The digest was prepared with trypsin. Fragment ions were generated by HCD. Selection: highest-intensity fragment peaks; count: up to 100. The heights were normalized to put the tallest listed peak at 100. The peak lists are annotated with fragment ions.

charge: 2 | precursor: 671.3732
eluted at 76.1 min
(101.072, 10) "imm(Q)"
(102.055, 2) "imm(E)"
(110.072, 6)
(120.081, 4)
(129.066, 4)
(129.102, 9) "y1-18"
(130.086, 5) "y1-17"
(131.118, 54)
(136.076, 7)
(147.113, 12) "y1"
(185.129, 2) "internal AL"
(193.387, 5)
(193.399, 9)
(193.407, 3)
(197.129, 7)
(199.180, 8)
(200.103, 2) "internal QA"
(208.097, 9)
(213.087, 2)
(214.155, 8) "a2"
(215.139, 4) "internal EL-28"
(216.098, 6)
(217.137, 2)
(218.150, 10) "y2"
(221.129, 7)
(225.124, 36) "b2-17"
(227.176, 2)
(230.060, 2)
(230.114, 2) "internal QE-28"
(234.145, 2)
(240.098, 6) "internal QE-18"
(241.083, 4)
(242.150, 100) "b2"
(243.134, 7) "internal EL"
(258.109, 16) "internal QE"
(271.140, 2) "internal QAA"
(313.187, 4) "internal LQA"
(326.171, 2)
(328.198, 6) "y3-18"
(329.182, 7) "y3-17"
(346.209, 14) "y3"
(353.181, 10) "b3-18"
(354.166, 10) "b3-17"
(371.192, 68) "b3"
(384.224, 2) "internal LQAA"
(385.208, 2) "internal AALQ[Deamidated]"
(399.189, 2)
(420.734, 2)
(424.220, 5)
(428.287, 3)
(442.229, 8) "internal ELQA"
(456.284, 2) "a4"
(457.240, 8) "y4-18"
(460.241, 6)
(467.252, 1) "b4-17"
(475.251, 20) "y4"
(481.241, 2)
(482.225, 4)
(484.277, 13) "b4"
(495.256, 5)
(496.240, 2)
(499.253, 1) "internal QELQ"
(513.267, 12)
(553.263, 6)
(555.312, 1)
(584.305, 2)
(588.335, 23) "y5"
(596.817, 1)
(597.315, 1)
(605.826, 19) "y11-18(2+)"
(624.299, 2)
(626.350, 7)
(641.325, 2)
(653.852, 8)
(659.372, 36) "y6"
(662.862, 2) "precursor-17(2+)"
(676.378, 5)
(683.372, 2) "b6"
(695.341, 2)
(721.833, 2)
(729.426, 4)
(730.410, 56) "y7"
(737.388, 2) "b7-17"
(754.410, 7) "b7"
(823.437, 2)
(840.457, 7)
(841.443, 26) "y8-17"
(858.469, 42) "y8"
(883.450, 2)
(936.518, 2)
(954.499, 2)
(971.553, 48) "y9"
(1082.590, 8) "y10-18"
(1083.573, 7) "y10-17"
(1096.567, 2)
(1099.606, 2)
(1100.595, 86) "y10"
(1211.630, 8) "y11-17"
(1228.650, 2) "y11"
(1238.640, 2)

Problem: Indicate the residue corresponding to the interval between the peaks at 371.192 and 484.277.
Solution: The gap amounts to 113.085; the matching residue is leucine or isoleucine (L/I) at residue mass 113.084.

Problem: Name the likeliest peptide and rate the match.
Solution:
- LQELQAALQ[Deamidated]QAK | 0.99

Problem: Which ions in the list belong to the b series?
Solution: b2, b3, b4, b6 and b7.

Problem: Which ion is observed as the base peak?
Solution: Ion: b2. m/z: 242.150. Corresponds to the first 2 residues (LQ), charge 1+.

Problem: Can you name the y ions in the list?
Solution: y1, y2, y3, y4, y5, y6, y7, y8, y9, y10 and y11.